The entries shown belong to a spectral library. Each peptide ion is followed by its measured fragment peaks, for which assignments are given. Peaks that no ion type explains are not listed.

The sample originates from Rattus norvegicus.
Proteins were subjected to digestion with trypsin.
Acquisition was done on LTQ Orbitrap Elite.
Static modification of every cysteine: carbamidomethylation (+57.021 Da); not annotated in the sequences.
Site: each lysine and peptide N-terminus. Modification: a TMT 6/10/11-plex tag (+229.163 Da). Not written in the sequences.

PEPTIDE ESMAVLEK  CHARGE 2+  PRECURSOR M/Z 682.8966
102.06	4	immonium E
230.17	100	intact tag
331.22	12	a1
359.21	16	b1
376.28	45	y1
446.24	11	b2
505.32	9	y2
549.29	4	a3
577.28	11	b3
618.40	18	y3
648.32	21	b4
717.48	7	y4
747.39	26	b5
919.55	10	y6
1006.59	9	y7
Estimated confidence: near certain

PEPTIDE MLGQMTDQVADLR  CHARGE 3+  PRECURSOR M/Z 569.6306
101.07	14	immonium Q
104.05	58	immonium M
158.09	10	y1-NH3
175.12	67	y1
230.17	53	intact tag
271.18	24	y2-NH3
288.20	100	y2
361.21	23	b1
446.30	9	a2
474.27	20	y4
474.30	23	b2
531.32	36	b3
573.34	11	y5
659.38	79	b4
683.39	9	y6-H2O
701.39	24	y6
816.42	25	y7
Estimated confidence: near certain